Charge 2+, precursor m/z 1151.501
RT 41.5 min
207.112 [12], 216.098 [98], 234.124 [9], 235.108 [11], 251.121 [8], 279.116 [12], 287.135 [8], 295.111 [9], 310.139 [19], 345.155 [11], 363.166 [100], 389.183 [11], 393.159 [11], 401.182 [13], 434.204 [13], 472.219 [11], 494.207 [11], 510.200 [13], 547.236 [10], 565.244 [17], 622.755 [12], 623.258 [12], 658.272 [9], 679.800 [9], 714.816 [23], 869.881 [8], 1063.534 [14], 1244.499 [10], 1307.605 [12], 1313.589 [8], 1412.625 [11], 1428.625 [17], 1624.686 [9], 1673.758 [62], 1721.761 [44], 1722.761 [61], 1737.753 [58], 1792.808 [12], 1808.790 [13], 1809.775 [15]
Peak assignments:
* 207.112 = internal AY-CO
* 216.098 = b(2)
* 235.108 = internal AY
* 251.121 = internal FM-CO
* 279.116 = internal FM
* 310.139 = y(3)
* 345.155 = b(3)-H2O
* 363.166 = b(3)
* 393.159 = internal NFM
* 494.207 = b(4)
* 547.236 = b(5)-H2O
* 565.244 = b(5)
* 1063.534 = y(10)
* 1307.605 = y(12)
* 1428.625 = b(13)-CH4SO
* 1673.758 = y(16)-CH4SO
* 1737.753 = y(16)
* 1808.790 = y(17)
Putative peptide: TNFMAPGM(ox)EEDRPMGQIAYGA - 0.90
Modified residues: oxidation on M8
Matched intensity: 60%
Backbone bonds with an ion: 7 of 20
Measured neutral mass: 2300.987 Da

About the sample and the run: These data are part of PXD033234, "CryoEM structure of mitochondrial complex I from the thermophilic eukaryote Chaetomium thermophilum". The sample derives from Thermochaetoides thermophila. Experimental condition: material: purified mitochondrial complex I. The sample was digested using trypsin. Spectra were recorded on Orbitrap Fusion Lumos using HCD fragmentation.